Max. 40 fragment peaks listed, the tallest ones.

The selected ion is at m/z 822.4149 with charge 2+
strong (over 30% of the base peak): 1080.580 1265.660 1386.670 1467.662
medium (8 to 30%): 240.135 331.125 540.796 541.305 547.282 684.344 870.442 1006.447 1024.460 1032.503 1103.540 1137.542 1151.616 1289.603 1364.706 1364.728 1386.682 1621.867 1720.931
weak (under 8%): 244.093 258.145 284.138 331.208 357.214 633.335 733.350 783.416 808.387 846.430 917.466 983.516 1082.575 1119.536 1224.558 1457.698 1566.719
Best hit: VSAPWADALGWDVEK - 0.90
PTMs: none; Theoretical neutral mass: 1642.7991 Da; Error: +9.8 ppm; Explained intensity: 21%; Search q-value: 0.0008; Taxon: Verticillium dahliae; Precursor neutral mass: 1642.815 Da
What each peak is: b3-H2O = 240.135 | b3 = 258.145 | y3-H2O = 357.214 | y6 = 733.350 | y7 = 846.430 | y8 = 917.466 | y9 = 1032.503 | y10 = 1103.540 | y11 = 1289.603 | y12 = 1386.670 | y13 = 1457.698

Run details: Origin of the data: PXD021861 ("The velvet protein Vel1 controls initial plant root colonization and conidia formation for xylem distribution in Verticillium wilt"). Species: Verticillium dahliae JR2. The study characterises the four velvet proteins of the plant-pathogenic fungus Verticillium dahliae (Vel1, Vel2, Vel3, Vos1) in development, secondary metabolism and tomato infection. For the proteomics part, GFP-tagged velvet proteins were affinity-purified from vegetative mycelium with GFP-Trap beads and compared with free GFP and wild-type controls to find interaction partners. Conditions of this sample: strain: JR2; material: mycelium; medium: potato dextrose medium; time: 72 h growth; extract: GFP-Trap affinity pull-down. Cleaved with trypsin. Which instrument? Q Exactive HF. The software merged each recognised isotope cluster into one peak at charge 1.